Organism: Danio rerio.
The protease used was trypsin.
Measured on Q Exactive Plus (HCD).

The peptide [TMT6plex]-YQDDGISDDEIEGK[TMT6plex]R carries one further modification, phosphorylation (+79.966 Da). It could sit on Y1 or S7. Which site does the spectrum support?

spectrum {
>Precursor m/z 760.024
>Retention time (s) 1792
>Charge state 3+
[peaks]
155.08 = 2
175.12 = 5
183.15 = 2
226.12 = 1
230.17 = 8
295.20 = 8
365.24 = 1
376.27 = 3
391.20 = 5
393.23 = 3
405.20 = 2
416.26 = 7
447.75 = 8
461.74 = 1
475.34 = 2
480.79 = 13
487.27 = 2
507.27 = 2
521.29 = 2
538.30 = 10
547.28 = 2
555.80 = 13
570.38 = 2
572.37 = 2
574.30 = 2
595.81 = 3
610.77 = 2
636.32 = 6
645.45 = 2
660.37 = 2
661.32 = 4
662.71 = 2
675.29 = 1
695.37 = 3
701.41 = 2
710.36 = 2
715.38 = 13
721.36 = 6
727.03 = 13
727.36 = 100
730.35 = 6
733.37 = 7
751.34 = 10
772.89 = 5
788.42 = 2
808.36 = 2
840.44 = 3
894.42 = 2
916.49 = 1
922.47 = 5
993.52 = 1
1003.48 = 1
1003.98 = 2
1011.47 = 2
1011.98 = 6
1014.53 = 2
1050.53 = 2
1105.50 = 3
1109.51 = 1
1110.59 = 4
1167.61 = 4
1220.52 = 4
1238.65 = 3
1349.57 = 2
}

The modification is located at S7, i.e. [TMT6plex]-YQDDGIS[Phospho]DDEIEGK[TMT6plex]R. b1 at 393.23, b3 at 636.32 and b4 at 751.34 will fit S7 but will not fit Y1.

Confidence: very strong
Marked peaks: 175.12: y1 | 230.17: cleaved tag | 295.20: y3 2+ | 365.24: a1 | 393.23: b1 | 416.26: y5 2+ | 480.79: y6 2+ | 521.29: b2 | 538.30: y7 2+ | 572.37: y3-NH3 | 595.81: y8 2+ | 636.32: b3 | 701.41: y4-NH3 | 715.38: y11-H3PO4 2+ | 727.36: parent-H3PO4 3+ | 751.34: b4 | 772.89: y12-H3PO4 2+ | 808.36: b5 | 894.42: y14-H3PO4 2+ | 1105.50: b8-H3PO4 | 1220.52: b9-H3PO4 | 1349.57: b10-H3PO4